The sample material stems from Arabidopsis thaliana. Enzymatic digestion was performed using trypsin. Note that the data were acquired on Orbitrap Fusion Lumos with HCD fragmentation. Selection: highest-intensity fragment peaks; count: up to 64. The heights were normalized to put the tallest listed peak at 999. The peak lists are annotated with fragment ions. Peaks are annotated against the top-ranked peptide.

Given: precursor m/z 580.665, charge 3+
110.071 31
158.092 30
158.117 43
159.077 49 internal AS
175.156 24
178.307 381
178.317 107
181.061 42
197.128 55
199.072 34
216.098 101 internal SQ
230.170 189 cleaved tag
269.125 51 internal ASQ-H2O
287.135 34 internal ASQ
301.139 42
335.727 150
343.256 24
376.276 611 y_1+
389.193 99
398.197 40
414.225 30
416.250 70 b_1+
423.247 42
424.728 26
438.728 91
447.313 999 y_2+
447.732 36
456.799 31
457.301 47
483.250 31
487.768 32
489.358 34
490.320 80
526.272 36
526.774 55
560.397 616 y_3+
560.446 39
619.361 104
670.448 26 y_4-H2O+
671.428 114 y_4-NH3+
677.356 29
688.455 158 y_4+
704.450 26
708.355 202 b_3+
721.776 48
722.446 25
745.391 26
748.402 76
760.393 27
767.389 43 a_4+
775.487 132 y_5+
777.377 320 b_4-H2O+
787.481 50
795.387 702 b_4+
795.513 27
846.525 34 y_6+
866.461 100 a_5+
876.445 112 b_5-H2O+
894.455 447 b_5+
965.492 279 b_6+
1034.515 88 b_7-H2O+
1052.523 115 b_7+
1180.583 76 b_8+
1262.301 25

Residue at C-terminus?
Lysine, symbol K.

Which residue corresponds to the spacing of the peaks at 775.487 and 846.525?
Between the peaks lies a gap of 71.038, matching alanine (A), for which the residue mass is 71.037.

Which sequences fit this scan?
[+229.1629]-WYESVASQLAK[+229.1629]
Chance of being right: 0.99